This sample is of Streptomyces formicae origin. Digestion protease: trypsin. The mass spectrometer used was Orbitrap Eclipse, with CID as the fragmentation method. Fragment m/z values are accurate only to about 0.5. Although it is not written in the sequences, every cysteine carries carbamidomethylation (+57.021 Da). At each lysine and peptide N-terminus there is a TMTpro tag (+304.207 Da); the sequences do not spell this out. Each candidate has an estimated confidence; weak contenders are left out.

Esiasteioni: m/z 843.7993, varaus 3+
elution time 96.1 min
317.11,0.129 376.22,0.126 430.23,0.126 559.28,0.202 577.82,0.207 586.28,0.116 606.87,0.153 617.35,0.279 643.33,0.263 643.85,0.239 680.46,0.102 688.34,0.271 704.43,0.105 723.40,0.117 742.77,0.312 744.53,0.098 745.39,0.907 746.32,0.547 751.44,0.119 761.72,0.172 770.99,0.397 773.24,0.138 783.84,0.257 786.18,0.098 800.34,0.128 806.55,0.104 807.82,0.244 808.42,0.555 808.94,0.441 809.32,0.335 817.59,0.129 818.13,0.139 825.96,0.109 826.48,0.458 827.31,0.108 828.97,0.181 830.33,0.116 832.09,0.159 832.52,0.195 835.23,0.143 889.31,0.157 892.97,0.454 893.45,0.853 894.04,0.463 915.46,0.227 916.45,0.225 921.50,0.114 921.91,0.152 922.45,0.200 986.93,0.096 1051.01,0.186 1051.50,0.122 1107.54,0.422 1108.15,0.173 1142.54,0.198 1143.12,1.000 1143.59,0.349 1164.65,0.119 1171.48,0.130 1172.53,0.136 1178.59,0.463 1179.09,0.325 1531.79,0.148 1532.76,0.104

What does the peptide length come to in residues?
It has 24 residues.

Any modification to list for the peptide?
No modification to report.

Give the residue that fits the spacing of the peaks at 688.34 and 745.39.
A difference of 57.05 is observed; it matches glycine (G), residue mass 57.02.

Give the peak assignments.
317.11 is y(3) | 430.23 is y(4) | 559.28 is y(5) | 688.34 is y(6) | 745.39 is y(7) | 915.46 is y(9) | 376.22 is b(1) | 617.35 is b(4) | 704.43 is b(5) | 832.52 is b(7) | 889.31 is b(8) | 1172.53 is b(11) | 643.33 is b(12)^2+ | 751.44 is b(14)^2+ | 808.42 is b(15)^2+ | 893.45 is b(17)^2+ | 921.91 is b(18)^2+ | 1051.01 is b(20)^2+ | 1107.54 is b(21)^2+ | 1143.12 is b(22)^2+ | 1178.59 is b(23)^2+ | 746.32 is y(7) 13C

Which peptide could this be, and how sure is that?
1. AAAVSGAGPSVLSELAVGEELAAR | 99%

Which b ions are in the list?
b1, b4, b5, b7, b8, b11, b12, b14, b15, b17, b18, b20, b21, b22 and b23.

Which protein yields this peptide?
Transcriptional regulator, LysR family (KY5_1415c, A0A291Q4K2), residues 255 to 278.